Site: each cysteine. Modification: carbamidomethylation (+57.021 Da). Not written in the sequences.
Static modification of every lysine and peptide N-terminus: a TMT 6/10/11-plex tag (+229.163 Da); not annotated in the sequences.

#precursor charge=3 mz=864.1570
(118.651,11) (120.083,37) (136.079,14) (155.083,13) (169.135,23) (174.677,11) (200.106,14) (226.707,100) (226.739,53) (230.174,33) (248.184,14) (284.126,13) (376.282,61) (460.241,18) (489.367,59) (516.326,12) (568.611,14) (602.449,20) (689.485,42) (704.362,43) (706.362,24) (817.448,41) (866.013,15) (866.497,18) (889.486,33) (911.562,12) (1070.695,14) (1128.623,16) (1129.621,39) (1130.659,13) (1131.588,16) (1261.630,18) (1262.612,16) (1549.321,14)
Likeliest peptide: DDMLIAQDEIFGPVQSILK
Confidence: secure
Monoisotopic mass: 2589.4130 Da
Explained intensity: 43%
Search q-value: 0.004
Stretches of unproven order: D1-D2, M3-L4, A6-D8, E9-F11, G12-Q15
Assignments: imm(F) 120.083, intact tag 230.174, y1 376.282, b2 460.241, y2 489.367, y3 602.449, y4 689.485, b4 704.362, b5 817.448, y8 1070.695, b8 1131.588

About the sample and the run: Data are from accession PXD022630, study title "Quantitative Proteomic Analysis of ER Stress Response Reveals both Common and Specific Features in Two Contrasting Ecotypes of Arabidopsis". The biological source of the sample is Arabidopsis thaliana. Cleavage enzyme: trypsin. For these measurements the instrument was Q Exactive and fragmentation was done by HCD.